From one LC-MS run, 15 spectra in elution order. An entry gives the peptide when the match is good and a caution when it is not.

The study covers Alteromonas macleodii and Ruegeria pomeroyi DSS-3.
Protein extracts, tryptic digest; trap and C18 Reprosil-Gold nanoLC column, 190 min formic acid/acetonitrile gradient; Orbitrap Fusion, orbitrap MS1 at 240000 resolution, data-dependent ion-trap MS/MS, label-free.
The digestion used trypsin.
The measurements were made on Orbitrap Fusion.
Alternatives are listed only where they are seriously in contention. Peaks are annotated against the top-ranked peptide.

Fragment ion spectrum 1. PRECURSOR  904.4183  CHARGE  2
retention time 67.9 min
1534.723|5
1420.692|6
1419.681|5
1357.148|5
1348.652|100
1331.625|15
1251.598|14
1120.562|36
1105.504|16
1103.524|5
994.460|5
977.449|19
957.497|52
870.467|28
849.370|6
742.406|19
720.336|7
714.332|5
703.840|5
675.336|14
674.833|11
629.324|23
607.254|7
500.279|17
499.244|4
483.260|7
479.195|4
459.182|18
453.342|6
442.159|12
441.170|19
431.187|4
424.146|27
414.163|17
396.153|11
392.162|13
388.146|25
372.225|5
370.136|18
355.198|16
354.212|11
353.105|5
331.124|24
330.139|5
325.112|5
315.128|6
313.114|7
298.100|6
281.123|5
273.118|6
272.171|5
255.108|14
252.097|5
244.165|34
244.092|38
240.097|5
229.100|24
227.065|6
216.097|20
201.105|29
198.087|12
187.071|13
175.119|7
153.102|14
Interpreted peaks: [(1348.652, "y12"), (957.497, "y9"), (244.092, "internal QD"), (1120.562, "y10"), (244.165, "y2"), (201.105, "internal PM-CO"), (870.467, "y8"), (388.146, "b4"), (229.100, "internal PM"), (331.124, "internal SQD"), (629.324, "y5"), (216.097, "internal SQ"), (441.170, "b5-H2O"), (742.406, "y6"), (459.182, "b5"), (370.136, "b4-H2O"), (500.279, "y4"), (355.198, "y3-NH3"), (1331.625, "y12-NH3"), (675.336, "y12 2+ iso1"), (1251.598, "y11"), (255.108, "b3-H2O"), (187.071, "internal DA"), (392.162, "internal PMY"), (442.159, "b5-NH3"), (198.087, "internal SQ-H2O"), (674.833, "y12 2+"), (354.212, "y3-H2O"), (607.254, "internal PMYSGA"), (483.260, "y4-NH3"), (313.114, "internal SQD-H2O"), (273.118, "b3"), (315.128, "internal QDA"), (1420.692, "y13 iso1"), (372.225, "y3"), (1103.524, "y10-NH3"), (1419.681, "y13"), (1534.723, "y14"), (431.187, "a5"), (479.195, "internal PMYS")]
Sequences that fit: {"GSQDAPMYSGALEQQPK isolated at M+1": "very high"}

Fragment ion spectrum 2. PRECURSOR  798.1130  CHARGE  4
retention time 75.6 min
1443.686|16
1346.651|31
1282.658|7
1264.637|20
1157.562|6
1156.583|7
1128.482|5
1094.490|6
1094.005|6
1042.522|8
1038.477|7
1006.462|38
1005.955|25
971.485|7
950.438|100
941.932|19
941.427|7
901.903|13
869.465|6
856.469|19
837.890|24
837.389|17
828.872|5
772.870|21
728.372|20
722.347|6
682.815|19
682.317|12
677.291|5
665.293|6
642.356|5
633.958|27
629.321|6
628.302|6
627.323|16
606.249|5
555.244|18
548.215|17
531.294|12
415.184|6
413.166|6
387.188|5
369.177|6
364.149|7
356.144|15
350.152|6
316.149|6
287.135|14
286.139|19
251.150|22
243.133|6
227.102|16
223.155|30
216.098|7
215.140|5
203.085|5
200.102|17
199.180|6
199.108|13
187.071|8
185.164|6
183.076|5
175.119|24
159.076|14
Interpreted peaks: [(950.438, "y17 2+"), (1006.462, "y18-NH3 2+ iso1"), (633.958, "y17 3+"), (1005.955, "y18-NH3 2+"), (175.119, "y1"), (837.890, "y15 2+ iso1"), (772.870, "y14 2+"), (728.372, "y6"), (286.139, "b3"), (941.932, "y17-NH3 2+"), (856.469, "y7"), (200.102, "internal AQ"), (837.389, "y15 2+"), (627.323, "y5"), (1443.686, "y13"), (227.102, "internal PE"), (356.144, "internal PEE"), (287.135, "internal AQS"), (159.076, "internal SA"), (199.108, "internal PE-CO"), (901.903, "y16 2+"), (187.071, "internal EG"), (1042.522, "y9"), (941.427, "y17-H2O 2+"), (1156.583, "y10"), (216.098, "internal QS"), (971.485, "y8"), (243.133, "internal IE"), (722.347, "y13 2+"), (415.184, "b4"), (629.321, "y11 2+"), (828.872, "y15-NH3 2+"), (387.188, "a4"), (215.140, "internal IE-CO")]
Sequences that fit: {"GDIEGSSSAAQSAQPEETGETNADKTGFFTR isolated at M+1": "high"}

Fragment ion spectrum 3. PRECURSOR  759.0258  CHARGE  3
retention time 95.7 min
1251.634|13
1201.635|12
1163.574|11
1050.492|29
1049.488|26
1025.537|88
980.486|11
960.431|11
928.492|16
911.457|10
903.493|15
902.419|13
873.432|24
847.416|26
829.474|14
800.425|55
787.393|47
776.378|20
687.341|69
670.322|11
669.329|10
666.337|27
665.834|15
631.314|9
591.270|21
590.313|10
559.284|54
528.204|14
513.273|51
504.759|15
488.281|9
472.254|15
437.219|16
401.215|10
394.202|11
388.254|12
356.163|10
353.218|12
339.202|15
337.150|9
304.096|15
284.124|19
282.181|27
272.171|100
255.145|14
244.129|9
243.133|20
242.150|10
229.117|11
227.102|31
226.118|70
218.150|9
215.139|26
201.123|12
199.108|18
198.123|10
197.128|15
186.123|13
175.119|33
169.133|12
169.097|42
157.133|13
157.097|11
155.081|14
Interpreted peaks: [(272.171, "y2"), (1025.537, "y9"), (226.118, "internal PQ"), (687.341, "y6"), (800.425, "y7"), (559.284, "y5"), (513.273, "y9 2+"), (175.119, "y1"), (227.102, "internal PE"), (215.139, "a2"), (243.133, "b2"), (284.124, "internal GPE"), (199.108, "internal PE-CO"), (928.492, "y8"), (339.202, "internal PQI"), (304.096, "internal MDG"), (504.759, "y9-NH3 2+"), (472.254, "y4"), (255.145, "y2-NH3"), (155.081, "internal GP"), (1251.634, "y11"), (670.322, "y6-NH3"), (669.329, "y6-H2O"), (198.123, "internal PQ-CO"), (401.215, "y3"), (356.163, "b3-H2O"), (911.457, "y8-NH3"), (242.150, "internal QI")]
Sequences that fit: {"ELMDGIGSYGPEPQIQSAEPR isolated at M+1": "very high"}

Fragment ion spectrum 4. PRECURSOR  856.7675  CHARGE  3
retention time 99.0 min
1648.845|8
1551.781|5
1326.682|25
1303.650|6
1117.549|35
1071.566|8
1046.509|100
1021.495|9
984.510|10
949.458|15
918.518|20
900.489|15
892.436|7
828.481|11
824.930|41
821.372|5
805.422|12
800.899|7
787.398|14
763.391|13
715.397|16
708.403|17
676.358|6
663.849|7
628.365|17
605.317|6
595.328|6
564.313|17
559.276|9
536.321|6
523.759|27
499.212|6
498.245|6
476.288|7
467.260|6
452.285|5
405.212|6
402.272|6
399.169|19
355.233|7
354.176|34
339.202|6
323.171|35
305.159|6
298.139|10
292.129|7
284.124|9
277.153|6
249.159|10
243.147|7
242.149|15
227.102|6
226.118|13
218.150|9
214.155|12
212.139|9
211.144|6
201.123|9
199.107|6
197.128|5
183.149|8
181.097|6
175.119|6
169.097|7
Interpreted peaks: [(1046.509, "y10"), (1117.549, "y11"), (523.759, "y10 2+"), (949.458, "y9"), (900.489, "b8-H2O"), (787.398, "b7-H2O"), (763.391, "y7"), (226.118, "internal APG"), (249.159, "a2"), (284.124, "internal PGE"), (559.276, "y11 2+"), (892.436, "y8"), (476.288, "y4"), (175.119, "y1"), (405.212, "b3"), (1303.650, "y13"), (605.317, "y5"), (277.153, "b2"), (676.358, "y6")]
Sequences that fit: {"IYQAETVLPTM(+15.99)SVAPGESAEVTTR isolated at M+2": "very high"}

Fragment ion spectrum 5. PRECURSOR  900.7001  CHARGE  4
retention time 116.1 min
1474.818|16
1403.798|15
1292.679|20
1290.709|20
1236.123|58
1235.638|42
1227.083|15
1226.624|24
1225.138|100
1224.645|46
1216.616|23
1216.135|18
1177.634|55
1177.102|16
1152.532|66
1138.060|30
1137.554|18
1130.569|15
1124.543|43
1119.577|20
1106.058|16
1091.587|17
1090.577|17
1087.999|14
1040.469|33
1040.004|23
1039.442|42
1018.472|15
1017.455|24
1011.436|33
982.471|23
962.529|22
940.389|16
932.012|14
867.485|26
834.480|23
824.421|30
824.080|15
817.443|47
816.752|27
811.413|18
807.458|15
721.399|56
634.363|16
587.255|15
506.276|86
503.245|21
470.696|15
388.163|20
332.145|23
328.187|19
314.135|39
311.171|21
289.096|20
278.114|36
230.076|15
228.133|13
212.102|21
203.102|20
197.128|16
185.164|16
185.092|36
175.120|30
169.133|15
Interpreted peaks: [(1225.138, "y23 2+ iso1"), (506.276, "y4"), (1152.532, "b10"), (721.399, "y6"), (1177.634, "y10"), (817.443, "y7-NH3"), (1224.645, "y23 2+"), (1124.543, "a10"), (1039.442, "b9"), (185.092, "b2-H2O"), (175.120, "y1"), (816.752, "y23 3+"), (867.485, "y16 2+"), (834.480, "y7"), (962.529, "y8"), (212.102, "internal PN"), (203.102, "b2"), (1290.709, "y11"), (388.163, "internal C(+57.02)QV"), (289.096, "internal QC(+57.02)"), (1216.135, "y23-NH3 2+"), (1090.577, "y20 2+"), (940.389, "b8"), (634.363, "y5"), (1474.818, "y13"), (1403.798, "y12"), (587.255, "internal PNGGNF"), (228.133, "internal QV")]
Sequences that fit: {"TTELGQC(+57.02)QVIPNGGNFQTSAALLSQQISKPSFR and a sodium ion in place of a proton (+21.982 Da), position not fixed by the fragments": "high"}

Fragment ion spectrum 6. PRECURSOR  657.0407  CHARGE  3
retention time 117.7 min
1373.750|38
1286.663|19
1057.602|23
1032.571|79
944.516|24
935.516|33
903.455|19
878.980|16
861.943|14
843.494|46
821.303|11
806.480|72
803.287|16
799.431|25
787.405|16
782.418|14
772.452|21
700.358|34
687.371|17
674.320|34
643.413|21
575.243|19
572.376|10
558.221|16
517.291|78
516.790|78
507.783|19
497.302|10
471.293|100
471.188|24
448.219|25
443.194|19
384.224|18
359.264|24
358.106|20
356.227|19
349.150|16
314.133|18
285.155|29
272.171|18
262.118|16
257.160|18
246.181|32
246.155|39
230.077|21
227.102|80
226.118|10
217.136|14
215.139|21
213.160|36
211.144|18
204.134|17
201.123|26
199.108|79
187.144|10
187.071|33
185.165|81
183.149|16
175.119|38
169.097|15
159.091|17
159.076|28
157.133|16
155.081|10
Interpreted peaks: -
Sequences that fit: no reliable match

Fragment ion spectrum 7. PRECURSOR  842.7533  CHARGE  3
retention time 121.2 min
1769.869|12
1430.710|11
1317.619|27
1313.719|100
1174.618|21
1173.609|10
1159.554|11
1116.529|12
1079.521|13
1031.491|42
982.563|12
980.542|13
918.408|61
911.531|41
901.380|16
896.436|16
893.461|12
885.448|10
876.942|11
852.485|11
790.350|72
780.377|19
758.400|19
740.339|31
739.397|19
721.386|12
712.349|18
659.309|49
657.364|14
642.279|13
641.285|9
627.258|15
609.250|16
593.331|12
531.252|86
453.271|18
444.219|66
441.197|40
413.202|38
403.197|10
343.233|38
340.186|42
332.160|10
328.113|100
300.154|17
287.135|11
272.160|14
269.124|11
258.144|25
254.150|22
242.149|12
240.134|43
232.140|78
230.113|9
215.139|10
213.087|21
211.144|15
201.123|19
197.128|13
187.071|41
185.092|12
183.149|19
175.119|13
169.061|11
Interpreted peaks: [(328.113, "internal PDD"), (531.252, "y5"), (232.140, "y2"), (790.350, "y7"), (444.219, "y4"), (918.408, "y8"), (659.309, "y6"), (1031.491, "y9"), (187.071, "b2"), (441.197, "internal IPDD"), (740.339, "b7"), (1317.619, "y12"), (213.087, "internal PD"), (780.377, "y14 2+"), (183.149, "internal IP-CO"), (712.349, "a7"), (300.154, "b3"), (901.380, "y8-NH3"), (609.250, "b6-H2O"), (211.144, "internal IP"), (627.258, "b6"), (272.160, "a3"), (642.279, "y6-NH3"), (175.119, "y1"), (185.092, "internal SP"), (242.149, "internal QL"), (1430.710, "y13"), (269.124, "internal GTQ-H2O"), (287.135, "internal GTQ"), (1159.554, "y10"), (169.061, "b2-H2O"), (230.113, "internal TQ")]
Sequences that fit: {"EGIPDDIP(+15.99)LELGTQLQMQSPDGR isolated at M+1": "high"}

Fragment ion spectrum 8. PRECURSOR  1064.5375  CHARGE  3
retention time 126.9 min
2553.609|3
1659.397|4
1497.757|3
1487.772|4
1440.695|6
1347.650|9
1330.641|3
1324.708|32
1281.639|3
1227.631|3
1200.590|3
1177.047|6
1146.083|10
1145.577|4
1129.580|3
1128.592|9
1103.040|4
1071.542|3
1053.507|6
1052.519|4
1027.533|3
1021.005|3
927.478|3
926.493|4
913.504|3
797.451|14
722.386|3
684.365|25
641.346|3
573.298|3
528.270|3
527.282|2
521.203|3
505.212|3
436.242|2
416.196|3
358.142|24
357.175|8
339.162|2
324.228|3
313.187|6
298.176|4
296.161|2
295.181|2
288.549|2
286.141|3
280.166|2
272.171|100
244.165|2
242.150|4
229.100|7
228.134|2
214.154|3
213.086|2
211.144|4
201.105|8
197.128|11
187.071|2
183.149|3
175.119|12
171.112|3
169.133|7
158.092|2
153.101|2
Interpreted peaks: [(272.171, "y2"), (1324.708, "y12"), (684.365, "y6"), (358.142, "internal PME"), (797.451, "y7"), (175.119, "y1"), (197.128, "internal PV"), (1128.592, "y10"), (1347.650, "b13"), (357.175, "internal EGAV"), (201.105, "internal PM-CO"), (169.133, "internal PV-CO"), (229.100, "internal PM"), (211.144, "internal IP"), (926.493, "y8"), (298.176, "internal PVT"), (1487.772, "y13"), (1330.641, "b13-NH3"), (171.112, "internal AV"), (183.149, "internal IP-CO"), (1027.533, "y9"), (1200.590, "b12"), (505.212, "internal EFPM"), (1071.542, "b11"), (416.196, "internal NGML"), (521.203, "internal PMEY"), (641.346, "internal PVTTEI"), (280.166, "internal PVT-H2O"), (187.071, "internal EG"), (213.086, "internal DP"), (228.134, "internal GAV"), (158.092, "y1-NH3")]
Sequences that fit: {"IVNGMLSEGAVEFPMEYPVTTEIPVTDPR": "high"}

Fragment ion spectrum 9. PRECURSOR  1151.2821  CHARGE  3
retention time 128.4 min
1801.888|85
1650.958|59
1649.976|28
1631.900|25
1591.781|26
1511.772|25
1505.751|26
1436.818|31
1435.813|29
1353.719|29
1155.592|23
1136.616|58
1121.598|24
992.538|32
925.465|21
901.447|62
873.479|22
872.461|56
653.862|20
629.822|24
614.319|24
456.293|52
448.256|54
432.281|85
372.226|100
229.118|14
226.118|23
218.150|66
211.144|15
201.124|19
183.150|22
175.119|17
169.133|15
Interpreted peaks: [(1801.888, "y16"), (432.281, "y4"), (218.150, "y2"), (901.447, "y16 2+"), (992.538, "y9"), (1436.818, "b14 iso1"), (1435.813, "b14"), (1353.719, "y25-H2O 2+"), (1649.976, "b16"), (629.822, "y11 2+"), (614.319, "b6"), (1121.598, "y10"), (183.150, "internal PI-CO"), (201.124, "a2"), (211.144, "internal PI"), (229.118, "b2")]
Sequences that fit: {"LDATNVIARPALSIITPISMDHEQFLGDTLAK isolated at M+1": "high"}

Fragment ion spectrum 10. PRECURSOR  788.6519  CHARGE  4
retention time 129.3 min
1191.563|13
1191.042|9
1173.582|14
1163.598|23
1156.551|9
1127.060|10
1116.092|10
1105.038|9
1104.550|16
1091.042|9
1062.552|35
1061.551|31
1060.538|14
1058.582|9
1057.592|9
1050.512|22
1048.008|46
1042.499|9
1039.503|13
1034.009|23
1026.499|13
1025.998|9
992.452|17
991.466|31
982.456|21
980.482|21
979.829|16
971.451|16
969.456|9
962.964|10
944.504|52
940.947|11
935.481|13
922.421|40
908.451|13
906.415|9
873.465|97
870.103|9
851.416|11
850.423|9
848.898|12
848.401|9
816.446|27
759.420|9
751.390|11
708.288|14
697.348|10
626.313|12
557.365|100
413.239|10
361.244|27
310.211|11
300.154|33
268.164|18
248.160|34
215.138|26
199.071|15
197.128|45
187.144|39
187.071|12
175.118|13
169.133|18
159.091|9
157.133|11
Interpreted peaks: [(557.365, "y5"), (873.465, "y9"), (944.504, "y10"), (1048.008, "b21 2+"), (197.128, "b2-H2O"), (922.421, "b10"), (187.144, "a2"), (248.160, "y2"), (991.466, "b20 2+"), (361.244, "y3"), (816.446, "y8"), (215.138, "b2"), (982.456, "b20-H2O 2+"), (268.164, "b3-H2O"), (979.829, "y30 3+"), (1104.550, "b22 2+"), (1039.503, "b21-NH3 2+"), (187.071, "internal AD"), (310.211, "internal PVI"), (940.947, "b19 2+"), (870.103, "y26 3+"), (759.420, "y7"), (1057.592, "y11")]
Sequences that fit: {"LTAGSNGALDPADFDRTVGTLLAGGSDPVITK with a sodium ion in place of a proton (+21.982 Da) (unlocalised)": "low"}

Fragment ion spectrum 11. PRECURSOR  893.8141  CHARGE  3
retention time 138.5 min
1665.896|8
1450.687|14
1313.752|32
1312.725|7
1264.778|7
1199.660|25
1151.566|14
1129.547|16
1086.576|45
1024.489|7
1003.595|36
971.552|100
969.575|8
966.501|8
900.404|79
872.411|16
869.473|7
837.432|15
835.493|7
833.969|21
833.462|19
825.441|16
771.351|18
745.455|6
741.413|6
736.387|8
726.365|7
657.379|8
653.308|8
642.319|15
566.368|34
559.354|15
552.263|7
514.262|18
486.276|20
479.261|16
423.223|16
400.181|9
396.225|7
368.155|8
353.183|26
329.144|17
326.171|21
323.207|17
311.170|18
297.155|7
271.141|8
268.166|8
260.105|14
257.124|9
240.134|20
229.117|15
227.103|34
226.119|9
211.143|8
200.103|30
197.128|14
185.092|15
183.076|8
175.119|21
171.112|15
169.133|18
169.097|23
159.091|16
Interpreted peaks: [(971.552, "y9"), (1086.576, "y10"), (200.103, "b2"), (1199.660, "y11"), (175.119, "y1"), (326.171, "internal LDP"), (486.276, "y9 2+"), (329.144, "b3"), (837.432, "b8-NH3"), (559.354, "y5"), (257.124, "internal QGA"), (400.181, "b4"), (183.076, "b2-NH3"), (745.455, "y7")]
Sequences that fit: {"AQEALVELQQQGALLDPESVIASLR isolated at M+1": "moderate", "AQEALVELQ(+0.98)QQGALLDPESVIASLR": "very low", "AQEALVELQQ(+0.98)QGALLDPESVIASLR": "very low", "AQEALVELQQQ(+0.98)GALLDPESVIASLR": "very low"}

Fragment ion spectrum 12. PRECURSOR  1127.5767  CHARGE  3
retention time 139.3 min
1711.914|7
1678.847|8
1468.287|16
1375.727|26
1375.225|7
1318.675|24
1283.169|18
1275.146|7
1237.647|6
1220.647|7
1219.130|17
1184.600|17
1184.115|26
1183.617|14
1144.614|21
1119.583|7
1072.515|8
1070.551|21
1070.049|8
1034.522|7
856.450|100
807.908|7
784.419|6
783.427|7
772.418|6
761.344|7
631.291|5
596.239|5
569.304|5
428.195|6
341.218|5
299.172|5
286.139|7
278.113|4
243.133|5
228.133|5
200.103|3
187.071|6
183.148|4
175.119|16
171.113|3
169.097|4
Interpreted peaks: [(856.450, "y15 2+"), (1375.727, "y27 2+ iso1"), (1184.115, "y23 2+ iso1"), (1318.675, "y26 2+"), (1070.551, "y20 2+ iso1"), (1283.169, "y25 2+"), (1219.130, "y24 2+"), (175.119, "y1"), (1183.617, "y23 2+"), (1070.049, "y20 2+"), (1119.583, "y21 2+"), (1034.522, "y19 2+"), (1711.914, "y15"), (1375.225, "y27 2+"), (428.195, "b5-H2O"), (772.418, "y13 2+"), (187.071, "internal AD"), (243.133, "internal EI"), (631.291, "b7"), (228.133, "internal GAV"), (341.218, "internal VAGL"), (299.172, "internal NAL"), (169.097, "internal PA"), (171.113, "internal AV"), (200.103, "internal AQ")]
Sequences that fit: {"GMGTVNALAQAGAVAGLADPAAIQERVDEIVSER isolated at M+1": "moderate", "GMGTVN(+0.98)ALAQAGAVAGLADPAAIQERVDEIVSER": "very low"}

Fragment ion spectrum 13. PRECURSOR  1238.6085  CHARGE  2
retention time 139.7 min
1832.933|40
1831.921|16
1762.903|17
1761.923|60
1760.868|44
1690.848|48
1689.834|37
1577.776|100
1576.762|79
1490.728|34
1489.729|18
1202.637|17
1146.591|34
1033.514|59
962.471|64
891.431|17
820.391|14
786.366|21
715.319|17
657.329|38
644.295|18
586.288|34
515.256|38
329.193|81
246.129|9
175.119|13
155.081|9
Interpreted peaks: [(1577.776, "y16 iso1"), (329.193, "y3"), (1576.762, "y16"), (962.471, "y10"), (1033.514, "y11"), (1690.848, "y17 iso1"), (1760.868, "y18"), (1832.933, "y19 iso1"), (657.329, "y7"), (515.256, "y5"), (1689.834, "y17"), (1490.728, "y15 iso1"), (1146.591, "y12"), (586.288, "y6"), (786.366, "b9"), (1489.729, "y15"), (644.295, "b7"), (715.319, "b8"), (891.431, "y9"), (1831.921, "y19"), (820.391, "y8"), (175.119, "y1"), (155.081, "internal PG")]
Sequences that fit: {"SGLEGEAAALSDEVLAAAYAAGEPGR isolated at M+1": "very high"}

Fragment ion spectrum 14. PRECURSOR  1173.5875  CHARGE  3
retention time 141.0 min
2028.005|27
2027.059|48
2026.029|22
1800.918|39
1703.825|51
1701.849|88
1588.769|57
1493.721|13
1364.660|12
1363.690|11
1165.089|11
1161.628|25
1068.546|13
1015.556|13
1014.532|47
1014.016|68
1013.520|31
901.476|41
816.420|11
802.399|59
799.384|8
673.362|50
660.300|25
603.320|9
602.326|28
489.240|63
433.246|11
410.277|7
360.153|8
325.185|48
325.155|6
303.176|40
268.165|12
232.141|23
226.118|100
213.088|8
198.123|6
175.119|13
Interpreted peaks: [(226.118, "internal QP"), (1701.849, "y17"), (1014.016, "y20 2+ iso1"), (489.240, "y5"), (802.399, "y8"), (1588.769, "y16"), (673.362, "y7"), (325.185, "internal PQV"), (901.476, "y9"), (303.176, "y3"), (1800.918, "y18"), (1013.520, "y20 2+"), (602.326, "y6"), (2028.005, "b19"), (660.300, "internal PDFTAQ"), (1161.628, "y11"), (232.141, "y2"), (2026.029, "y20"), (1068.546, "y21-H2O 2+"), (175.119, "y1"), (1493.721, "b14"), (268.165, "b3-H2O"), (816.420, "b8-H2O"), (433.246, "b4"), (1363.690, "y13"), (213.088, "internal PD"), (198.123, "internal QP-CO")]
Sequences that fit: {"LTAFVNSTPDFTAQPQVIN(-17.03)GASDFLVEALGEAGR": "low"}

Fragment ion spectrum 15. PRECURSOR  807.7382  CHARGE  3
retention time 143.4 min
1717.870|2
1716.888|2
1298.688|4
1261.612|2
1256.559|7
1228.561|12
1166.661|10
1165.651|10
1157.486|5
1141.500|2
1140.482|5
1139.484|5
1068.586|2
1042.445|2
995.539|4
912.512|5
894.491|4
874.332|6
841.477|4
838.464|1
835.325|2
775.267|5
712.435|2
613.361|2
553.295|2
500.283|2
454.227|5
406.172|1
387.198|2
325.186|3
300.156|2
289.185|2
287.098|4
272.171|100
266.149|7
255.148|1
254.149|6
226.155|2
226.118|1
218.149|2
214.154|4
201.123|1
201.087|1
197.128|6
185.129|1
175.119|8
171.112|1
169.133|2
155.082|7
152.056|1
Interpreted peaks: [(272.171, "y2"), (1228.561, "a12"), (1166.661, "y11 iso1"), (1165.651, "y11"), (175.119, "y1"), (1256.559, "b12"), (155.082, "internal PG"), (197.128, "internal VP"), (254.149, "internal VPG"), (874.332, "b8"), (1157.486, "b11"), (775.267, "b7"), (454.227, "internal PGVAE"), (1140.482, "b11-H2O iso1"), (912.512, "y8"), (1139.484, "b11-H2O"), (841.477, "y7"), (287.098, "b3"), (325.186, "internal PGVA"), (169.133, "internal VP-CO"), (613.361, "y5"), (712.435, "y6"), (500.283, "y4"), (553.295, "internal PGVAEV"), (300.156, "internal VAE"), (387.198, "y3"), (255.148, "y2-NH3"), (201.087, "internal AE"), (171.112, "internal VA")]
Sequences that fit: {"DGNFGFDVPVSVPGVAEVLLDPR with a sodium ion in place of a proton (+21.982 Da); the site is not settled": "high"}